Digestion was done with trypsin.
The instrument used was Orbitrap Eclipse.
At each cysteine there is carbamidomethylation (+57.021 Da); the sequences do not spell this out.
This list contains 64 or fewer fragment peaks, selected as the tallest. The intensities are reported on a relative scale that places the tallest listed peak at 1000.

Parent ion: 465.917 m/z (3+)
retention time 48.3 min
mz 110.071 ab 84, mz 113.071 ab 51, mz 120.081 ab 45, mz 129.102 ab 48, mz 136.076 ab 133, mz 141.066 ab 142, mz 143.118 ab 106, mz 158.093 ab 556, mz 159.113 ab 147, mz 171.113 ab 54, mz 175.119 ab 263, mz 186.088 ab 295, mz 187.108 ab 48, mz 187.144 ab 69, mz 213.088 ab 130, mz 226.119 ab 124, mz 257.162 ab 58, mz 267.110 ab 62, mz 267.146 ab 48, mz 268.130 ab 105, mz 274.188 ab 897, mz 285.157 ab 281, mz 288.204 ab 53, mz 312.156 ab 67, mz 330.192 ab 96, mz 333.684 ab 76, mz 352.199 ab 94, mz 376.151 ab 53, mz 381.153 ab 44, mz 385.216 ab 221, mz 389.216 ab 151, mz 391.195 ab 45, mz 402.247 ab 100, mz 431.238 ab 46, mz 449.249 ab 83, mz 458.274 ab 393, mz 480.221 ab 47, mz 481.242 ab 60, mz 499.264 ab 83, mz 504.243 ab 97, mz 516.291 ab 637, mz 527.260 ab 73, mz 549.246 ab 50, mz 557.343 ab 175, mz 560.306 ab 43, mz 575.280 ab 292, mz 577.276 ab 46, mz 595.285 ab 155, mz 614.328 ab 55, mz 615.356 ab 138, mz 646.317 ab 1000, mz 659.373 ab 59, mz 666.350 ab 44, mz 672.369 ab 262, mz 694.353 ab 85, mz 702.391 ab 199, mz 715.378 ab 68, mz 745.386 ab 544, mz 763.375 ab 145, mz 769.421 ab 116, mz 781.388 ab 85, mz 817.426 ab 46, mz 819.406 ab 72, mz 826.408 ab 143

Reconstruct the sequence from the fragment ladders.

For precursor m/z 465.917 and charge 3+: neutral mass 1394.729 Da.

y ladder, starting at 19.018 for water plus a proton, read from the C-terminus:
y1 175.119: +156.101 = R
y2 288.204: +113.085 = L/I
y3 402.247: +114.043 = N
y4 516.291: +114.044 = N
y5 615.356: +99.065 = V
y6 702.391: +87.035 = S
What remains between the final y ion and the whole peptide (MH+)? 693.35 = residues not identified by this step

b series, N-terminal end first, starting from the mass of a proton (1.007):
b? 352.199: +351.192 = residues not identified by this step
b? 481.242: +129.043 = E
b? 595.285: +114.043 = maybe N, or G + G
b? 694.353: +99.068 = V
b? 781.388: +87.035 = S

Partial sequence: [351.192]E[114.043]VSVNNLR. Each L may be isoleucine.

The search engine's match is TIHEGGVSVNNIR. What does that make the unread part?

- TIH: calculated 351.191, observed 351.192
- GG: calculated 114.043, observed 114.043
Its calculated mass is 1394.727 Da, and the precursor gives 1394.729.

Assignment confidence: 0.99
Annotated peaks: y1 = 175.119 | y2 = 288.204 | y3 = 402.247 | y4 = 516.291 | y5 = 615.356 | y6 = 702.391 | b3 = 352.199 | b4 = 481.242 | b6 = 595.285 | b7 = 694.353 | b8 = 781.388 | b8++ = 391.195 | y1-NH3 = 158.093 | y4-NH3 = 499.264 | y9-H2O++ = 449.249 | b6-H2O = 577.276 | b8-H2O = 763.375 | a2 = 187.144 | internal HEGG = 381.153 | H immonium = 110.071
Likely interfering peptide: YPDVPVSR [z=2] - b3 = 376.151 | y4 = 458.274 | y5 = 557.343 | y6 = 672.369 | y7 = 769.421